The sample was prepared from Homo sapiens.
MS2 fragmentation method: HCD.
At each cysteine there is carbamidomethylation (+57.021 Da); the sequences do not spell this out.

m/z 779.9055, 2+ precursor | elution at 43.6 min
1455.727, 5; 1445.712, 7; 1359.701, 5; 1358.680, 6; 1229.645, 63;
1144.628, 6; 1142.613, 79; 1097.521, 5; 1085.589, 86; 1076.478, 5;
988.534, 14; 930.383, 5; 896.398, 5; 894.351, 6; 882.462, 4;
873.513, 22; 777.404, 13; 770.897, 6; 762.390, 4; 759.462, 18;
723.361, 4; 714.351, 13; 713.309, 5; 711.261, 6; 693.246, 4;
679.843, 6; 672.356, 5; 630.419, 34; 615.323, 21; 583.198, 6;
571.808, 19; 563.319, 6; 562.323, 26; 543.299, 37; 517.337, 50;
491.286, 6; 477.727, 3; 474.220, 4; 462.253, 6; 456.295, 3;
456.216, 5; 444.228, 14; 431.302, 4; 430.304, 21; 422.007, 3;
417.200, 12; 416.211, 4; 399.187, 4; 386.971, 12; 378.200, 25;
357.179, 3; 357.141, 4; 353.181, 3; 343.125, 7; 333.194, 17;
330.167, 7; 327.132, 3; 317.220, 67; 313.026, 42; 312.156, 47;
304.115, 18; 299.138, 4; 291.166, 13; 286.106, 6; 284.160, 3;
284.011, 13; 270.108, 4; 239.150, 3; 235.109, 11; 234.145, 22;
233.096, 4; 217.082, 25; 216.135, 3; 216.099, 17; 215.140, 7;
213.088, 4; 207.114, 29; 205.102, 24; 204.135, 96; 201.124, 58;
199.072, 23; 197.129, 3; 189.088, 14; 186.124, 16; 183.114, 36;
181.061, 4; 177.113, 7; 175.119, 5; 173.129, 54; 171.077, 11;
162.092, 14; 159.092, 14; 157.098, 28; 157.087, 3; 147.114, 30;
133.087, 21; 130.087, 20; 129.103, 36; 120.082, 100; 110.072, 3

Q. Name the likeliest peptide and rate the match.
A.
1) LSESGPDNELSILGK | firm, 99%

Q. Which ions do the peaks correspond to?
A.
y2+: 204.135
y10+: 1085.589
y11+: 1142.613
y3+: 317.220
y12+: 1229.645
b2+: 201.124
a2+: 173.129
y5+: 517.337
b3-H2O+: 312.156
y10++: 543.299
y1-H2O+: 129.103
b2-H2O+: 183.114
y6+: 630.419
y1+: 147.114
int. SE: 217.082
int. SE-H2O: 199.072
y8+: 873.513
y12++: 615.323
y4+: 430.304
y1-NH3+: 130.087
y11++: 571.808
y7+: 759.462
int. SES: 304.115
y2-H2O+: 186.124
int. SE-CO: 189.088
y9+: 988.534
y14-H2O++: 714.351
b4+: 417.200
b3+: 330.167
y14+: 1445.712
y13+: 1358.680
parent-H2O++: 770.897
y13++: 679.843
int. SES-H2O: 286.106
b5-H2O+: 456.216
b5+: 474.220
int. PD: 213.088
b4-H2O+: 399.187
y14++: 723.361
int. GPD: 270.108
int. SGPD: 357.141
int. PDN: 327.132
int. NEL: 357.179